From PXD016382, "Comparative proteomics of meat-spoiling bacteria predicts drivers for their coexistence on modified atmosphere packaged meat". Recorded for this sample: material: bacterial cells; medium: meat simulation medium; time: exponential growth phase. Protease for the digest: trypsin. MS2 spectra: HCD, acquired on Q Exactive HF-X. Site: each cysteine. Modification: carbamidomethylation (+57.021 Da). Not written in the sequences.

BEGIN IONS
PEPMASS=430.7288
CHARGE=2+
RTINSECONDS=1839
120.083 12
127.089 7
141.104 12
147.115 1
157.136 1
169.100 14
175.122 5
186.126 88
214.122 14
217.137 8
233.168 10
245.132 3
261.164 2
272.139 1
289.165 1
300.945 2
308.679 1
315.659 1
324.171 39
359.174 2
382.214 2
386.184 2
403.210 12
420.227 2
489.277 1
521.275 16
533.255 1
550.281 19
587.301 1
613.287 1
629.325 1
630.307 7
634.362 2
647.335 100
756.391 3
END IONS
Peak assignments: 175.122 = y1+ +R; 289.165 = y2+ +N; 403.210 = y3+ +N; 550.281 = y4+ +F; 647.335 = y5+ +P; 324.171 = y5++; 214.122 = b2+ +NV; 272.139 = y2-NH3+; 386.184 = y3-NH3+; 533.255 = y4-NH3+; 630.307 = y5-NH3+; 315.659 = y5-NH3++; 186.126 = a2+; 217.137 = internal-PF-CO; 245.132 = internal-PF; 359.174 = internal-PFN; 120.083 = immonium F
Peptide call: NVPFNNR (near certain, 99%)
Calculated mass: 859.4300 Da; Explained intensity: 80%; Backbone bonds with an ion: 5 of 6; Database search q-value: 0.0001; Order not fixed by the main ion series: N1-V2